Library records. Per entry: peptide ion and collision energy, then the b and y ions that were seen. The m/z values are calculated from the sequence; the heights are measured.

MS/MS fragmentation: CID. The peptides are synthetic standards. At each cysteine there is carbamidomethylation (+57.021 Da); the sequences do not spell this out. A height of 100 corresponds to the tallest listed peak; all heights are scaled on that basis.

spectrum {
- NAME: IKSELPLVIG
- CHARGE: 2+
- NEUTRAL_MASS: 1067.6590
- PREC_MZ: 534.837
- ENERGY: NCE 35
mass  Intensity  ion
189.123  17  y2
242.186  3  b2
288.192  3  y3
391.245  1  b7²⁺
440.779  27  b8²⁺
458.261  16  b4
478.295  2  y9²⁺
497.321  100  b9²⁺
498.329  41  y5
571.345  32  b5
611.413  2  y6
668.398  1  b6
781.482  5  b7
827.487  5  y8
880.550  75  b8
}

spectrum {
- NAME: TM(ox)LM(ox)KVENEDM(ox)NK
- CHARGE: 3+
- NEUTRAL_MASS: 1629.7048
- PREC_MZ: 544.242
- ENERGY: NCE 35
mass  Intensity  ion
249.090  9  b2
261.156  2  y2
362.174  3  b3
368.690  3  b6²⁺
383.655  3  y6²⁺
408.191  5  y3
433.212  5  b7²⁺
490.233  3  b8²⁺
497.711  1  y8²⁺
509.210  5  b4
523.218  69  y4
554.754  1  b9²⁺
561.758  7  y9²⁺
612.268  3  b10²⁺
635.276  17  y10²⁺
637.305  2  b5
652.261  7  y5
685.785  1  b11²⁺
691.818  100  y11²⁺
736.373  3  b6
765.336  3  y12²⁺
766.304  19  y6
865.416  2  b7
895.346  5  y7
994.415  1  y8
}

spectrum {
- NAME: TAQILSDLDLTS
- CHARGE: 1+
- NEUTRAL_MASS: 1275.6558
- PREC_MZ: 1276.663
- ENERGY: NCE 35
mass  Intensity  ion
527.319  4  b5
614.351  4  b6
729.378  7  b7
750.352  2  y7
842.462  17  b8
863.436  4  y8
957.489  37  b9
976.520  2  y9
1070.573  73  b10
1104.578  2  y10
1171.620  100  b11
}

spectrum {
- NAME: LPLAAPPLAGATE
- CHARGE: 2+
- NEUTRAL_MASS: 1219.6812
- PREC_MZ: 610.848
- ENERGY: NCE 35
mass  Intensity  ion
211.144  2  b2
249.108  18  y2
320.145  1  y3
324.228  4  b3
377.167  8  y4
395.265  9  b4
448.204  16  y5
466.302  90  b5
563.355  2  b6
658.341  1  y7
755.393  100  y8
773.492  22  b8
826.430  12  y9
844.529  25  b9
897.468  5  y10
901.551  8  b10
972.588  43  b11
1073.635  12  b12
}

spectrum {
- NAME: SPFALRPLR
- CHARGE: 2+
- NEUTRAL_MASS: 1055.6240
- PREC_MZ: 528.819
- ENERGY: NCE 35
mass  Intensity  ion
175.119  43  y1
185.092  14  b2
271.182  3  y4²⁺
288.203  7  y2
327.724  4  y5²⁺
332.160  33  b3
336.695  2  b6²⁺
363.243  17  y6²⁺
385.256  100  y3
403.198  27  b4
436.777  38  y7²⁺
441.763  7  b8²⁺
485.303  43  y8²⁺
516.282  14  b5
541.357  7  y4
654.441  13  y5
672.383  63  b6
725.478  19  y6
769.436  3  b7
872.547  8  y7
882.520  92  b8
}

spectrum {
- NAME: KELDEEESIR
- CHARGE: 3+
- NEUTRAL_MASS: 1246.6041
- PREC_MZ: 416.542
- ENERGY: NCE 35
mass  Intensity  ion
129.576  4  b2²⁺
144.605  2  y2²⁺
175.119  18  y1
188.121  3  y3²⁺
243.632  9  b4²⁺
252.642  15  y4²⁺
258.145  5  b2
288.203  15  y2
308.153  33  b5²⁺
317.164  16  y5²⁺
371.229  29  b3
372.674  89  b6²⁺
375.235  91  y3
381.685  7  y6²⁺
437.195  61  b7²⁺
439.199  8  y7²⁺
480.711  13  b8²⁺
486.256  42  b4
495.741  3  y8²⁺
504.278  100  y4
537.253  4  b9²⁺
560.262  3  y9²⁺
615.298  42  b5
633.320  20  y5
744.341  23  b6
873.384  2  b7
}

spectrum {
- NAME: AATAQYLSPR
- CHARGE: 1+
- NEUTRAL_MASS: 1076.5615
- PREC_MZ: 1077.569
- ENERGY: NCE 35
mass  Intensity  ion
359.204  33  y3
443.225  4  b5
472.288  34  y4
606.288  67  b6
635.351  100  y5
719.372  62  b7
763.410  60  y6
806.404  46  b8
834.447  68  y7
903.457  16  b9
935.495  35  y8
1006.532  15  y9
}

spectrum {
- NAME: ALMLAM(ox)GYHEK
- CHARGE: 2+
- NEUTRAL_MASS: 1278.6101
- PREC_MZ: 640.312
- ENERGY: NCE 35
mass  Intensity  ion
185.128  3  b2
276.155  9  y2
316.169  26  b3
317.153  3  y5²⁺
390.671  2  y6²⁺
413.214  16  y3
426.189  4  y7²⁺
429.253  9  b4
482.731  18  y8²⁺
500.290  7  b5
548.252  100  y9²⁺
567.260  2  b10²⁺
576.278  15  y4
604.794  8  y10²⁺
633.299  27  y5
647.326  2  b6
704.347  4  b7
780.334  32  y6
851.372  63  y7
867.410  9  b8
964.456  32  y8
1004.469  12  b9
1095.496  16  y9
1133.512  17  b10
}

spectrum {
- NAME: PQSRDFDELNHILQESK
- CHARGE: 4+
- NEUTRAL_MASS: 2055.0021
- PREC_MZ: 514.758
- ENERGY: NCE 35
mass  Intensity  ion
147.113  1  y1
226.119  6  b2
234.145  21  y2
235.130  4  b4²⁺
285.496  1  y7³⁺
292.643  2  b5²⁺
302.669  1  y5²⁺
313.151  2  b3
323.510  1  y8³⁺
359.211  7  y6²⁺
361.205  1  y9³⁺
363.187  9  y3
366.177  3  b6²⁺
404.219  2  y10³⁺
423.691  17  b7²⁺
427.740  7  y7²⁺
442.561  4  y11³⁺
447.206  61  b11³⁺
469.252  5  b4
484.762  37  y8²⁺
488.212  14  b8²⁺
491.246  12  y4
522.595  1  b13³⁺
529.927  3  y13³⁺
541.304  4  y9²⁺
544.754  9  b9²⁺
565.281  26  b14³⁺
581.960  4  y14³⁺
584.279  8  b5
601.775  15  b10²⁺
604.330  94  y5
605.825  41  y10²⁺
608.295  46  b15³⁺
610.971  42  y15³⁺
637.306  11  b16³⁺
653.657  30  y16³⁺
663.338  8  y11²⁺
670.305  100  b11²⁺
717.414  18  y6
726.847  10  b12²⁺
731.347  4  b6
736.873  3  y12²⁺
783.389  14  b13²⁺
846.374  4  b7
847.418  20  b14²⁺
854.473  3  y7
911.940  6  b15²⁺
1202.544  4  b10
}

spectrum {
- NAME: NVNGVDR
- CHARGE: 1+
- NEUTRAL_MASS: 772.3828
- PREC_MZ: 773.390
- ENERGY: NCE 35
mass  Intensity  ion
290.146  17  y2
328.162  19  b3
385.183  100  b4
389.214  15  y3
446.236  93  y4
484.251  80  b5
560.279  65  y5
599.278  43  b6
659.347  70  y6
}

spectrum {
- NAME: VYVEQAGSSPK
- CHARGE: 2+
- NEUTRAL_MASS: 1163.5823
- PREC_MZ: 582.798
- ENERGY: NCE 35
mass  Intensity  ion
244.166  9  y2
263.139  45  b2
331.198  18  y3
362.207  16  b3
418.230  7  y4
451.733  22  y9²⁺
475.251  27  y5
491.250  12  b4
533.264  16  y10²⁺
546.288  21  y6
619.309  9  b5
674.347  26  y7
690.346  10  b6
747.367  6  b7
803.389  54  y8
834.399  11  b8
902.458  100  y9
921.431  6  b9
1065.521  4  y10
}